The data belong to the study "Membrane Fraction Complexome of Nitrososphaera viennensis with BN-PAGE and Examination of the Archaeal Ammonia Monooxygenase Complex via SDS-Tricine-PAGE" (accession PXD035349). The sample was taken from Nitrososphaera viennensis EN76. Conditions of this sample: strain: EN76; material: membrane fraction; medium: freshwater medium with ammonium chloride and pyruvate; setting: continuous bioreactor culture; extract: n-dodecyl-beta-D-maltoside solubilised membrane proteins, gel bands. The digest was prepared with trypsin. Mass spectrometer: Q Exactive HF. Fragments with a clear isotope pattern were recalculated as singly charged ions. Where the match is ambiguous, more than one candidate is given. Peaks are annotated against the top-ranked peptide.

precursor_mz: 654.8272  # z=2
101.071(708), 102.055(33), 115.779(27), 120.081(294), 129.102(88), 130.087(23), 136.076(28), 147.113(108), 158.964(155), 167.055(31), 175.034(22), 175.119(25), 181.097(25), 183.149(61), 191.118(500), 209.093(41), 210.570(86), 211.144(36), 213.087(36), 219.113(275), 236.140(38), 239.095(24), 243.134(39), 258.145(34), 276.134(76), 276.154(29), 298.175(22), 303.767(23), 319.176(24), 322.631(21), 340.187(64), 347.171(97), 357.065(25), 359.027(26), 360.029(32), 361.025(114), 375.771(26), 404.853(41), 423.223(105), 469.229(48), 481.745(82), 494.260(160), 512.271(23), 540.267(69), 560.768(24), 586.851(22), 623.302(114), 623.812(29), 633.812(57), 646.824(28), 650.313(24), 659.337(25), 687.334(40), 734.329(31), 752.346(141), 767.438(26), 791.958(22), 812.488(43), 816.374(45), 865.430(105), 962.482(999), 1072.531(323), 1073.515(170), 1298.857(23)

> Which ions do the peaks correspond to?
101.07 [imm Q], 102.06 [imm E], 120.08 [imm F], 129.10 [y1-H2O+], 130.09 [y1-NH3+], 147.11 [y1+], 183.15 [internal PL-CO], 191.12 [a2+], 211.14 [internal PL], 219.11 [b2+], 243.13 [internal LE], 258.15 [y2-H2O+], 276.13 [internal FQ], 276.15 [y2+], 319.18 [a3+], 340.19 [internal PLE], 347.17 [b3+], 423.22 [y3+], 469.23 [internal PLEE], 481.75 [y8++], 494.26 [y4+], 540.27 [internal PLEEA], 623.30 [y5+], 687.33 [internal PLEEAF], 734.33 [y6-H2O+], 752.35 [y6+], 865.43 [y7+], 962.48 [y8+], 1072.53 [y9-H2O+], 1073.52 [y9-NH3+]

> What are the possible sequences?
AFQPLEEAFEK
ID confidence: 99%